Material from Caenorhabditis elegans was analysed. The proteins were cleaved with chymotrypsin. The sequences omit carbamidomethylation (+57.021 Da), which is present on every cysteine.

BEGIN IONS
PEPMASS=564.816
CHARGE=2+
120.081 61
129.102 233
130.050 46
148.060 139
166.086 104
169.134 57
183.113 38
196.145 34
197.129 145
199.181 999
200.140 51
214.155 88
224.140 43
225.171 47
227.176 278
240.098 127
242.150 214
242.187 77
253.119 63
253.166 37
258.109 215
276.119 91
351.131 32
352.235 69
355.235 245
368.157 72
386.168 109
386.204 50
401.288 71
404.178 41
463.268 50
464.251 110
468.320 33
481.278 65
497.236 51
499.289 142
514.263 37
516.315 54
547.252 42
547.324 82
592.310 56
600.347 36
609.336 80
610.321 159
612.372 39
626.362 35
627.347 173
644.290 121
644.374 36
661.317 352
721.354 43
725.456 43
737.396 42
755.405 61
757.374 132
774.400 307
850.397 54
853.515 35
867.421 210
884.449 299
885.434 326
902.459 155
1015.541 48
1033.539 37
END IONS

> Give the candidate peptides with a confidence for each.
LLQLKEQQE
Match confidence: 99%

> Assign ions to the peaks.
y1-H2O = 130.050 | y1 = 148.060 | a2 = 199.181 | int LQ-CO = 214.155 | b2 = 227.176 | int LQ = 242.150 | int LK = 242.187 | y2-H2O = 258.109 | y2 = 276.119 | b3 = 355.235 | y3-H2O = 386.168 | int KEQ = 386.204 | y3 = 404.178 | b4 = 468.320 | int QLKE = 499.289 | int KEQQ = 514.263 | y5-NH3 = 644.290 | y5 = 661.317 | b6 = 725.456 | y6-NH3 = 757.374 | y6 = 774.400 | b7 = 853.515 | y7-H2O = 884.449 | y7-NH3 = 885.434 | y7 = 902.459 | y8 = 1015.541

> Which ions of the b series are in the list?
b2, b3, b4, b6 and b7.

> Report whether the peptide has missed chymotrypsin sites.
Missed after L1, L2 and L4; count 3.